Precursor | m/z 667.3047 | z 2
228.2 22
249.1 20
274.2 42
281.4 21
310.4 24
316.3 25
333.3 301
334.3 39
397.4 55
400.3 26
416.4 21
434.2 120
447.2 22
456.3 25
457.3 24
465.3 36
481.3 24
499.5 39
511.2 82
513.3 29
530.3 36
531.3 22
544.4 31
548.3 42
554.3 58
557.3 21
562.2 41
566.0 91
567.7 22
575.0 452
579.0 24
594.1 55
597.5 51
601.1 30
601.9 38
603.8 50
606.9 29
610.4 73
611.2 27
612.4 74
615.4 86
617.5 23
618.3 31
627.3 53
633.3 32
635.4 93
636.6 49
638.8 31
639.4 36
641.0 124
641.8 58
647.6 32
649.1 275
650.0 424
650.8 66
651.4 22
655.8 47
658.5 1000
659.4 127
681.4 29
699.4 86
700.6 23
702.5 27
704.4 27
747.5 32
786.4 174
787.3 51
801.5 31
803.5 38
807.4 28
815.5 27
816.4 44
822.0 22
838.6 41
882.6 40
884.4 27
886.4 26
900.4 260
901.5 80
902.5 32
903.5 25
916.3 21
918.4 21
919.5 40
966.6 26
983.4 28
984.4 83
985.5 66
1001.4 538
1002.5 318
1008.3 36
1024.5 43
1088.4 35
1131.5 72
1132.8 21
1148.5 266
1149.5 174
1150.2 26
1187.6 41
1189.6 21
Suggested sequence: NAFTNSSTNSYK
ID confidence: 0.99
Other contenders: none in contention
Elemental formula: C56H84N16O22
Matched intensity: 59%
Backbone bonds with an ion: 10 of 11
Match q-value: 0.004
Termini: one end was not made by the enzyme
Residues whose order the peaks leave open: N1-A2
Ions assigned:
397.4  y3
511.2  y4
612.4  y5
699.4  y6
786.4  y7
900.4  y8
1001.4  y9
1148.5  y10
575.0  y10^2+
333.3  b3
434.2  b4
548.3  b5
635.4  b6
1024.5  b10
1187.6  b11
681.4  y6-H2O
983.4  y9-H2O
984.4  y9-NH3
1131.5  y10-NH3
566.0  y10-H2O^2+
530.3  b5-H2O
618.3  b6-NH3
658.5  precursor-H2O^2+
700.6  y6 isotope
787.3  y7 isotope
901.5  y8 isotope
985.5  y9-NH3 isotope
1002.5  y9 isotope
1149.5  y10 isotope

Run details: Species in the dataset: Bathymodiolus thermophilus and Bathymodiolus azoricus. Recorded for this sample: material: gill tissue. Proteolysis was carried out with trypsin. Expect fragment mass errors of up to 0.5 m/z.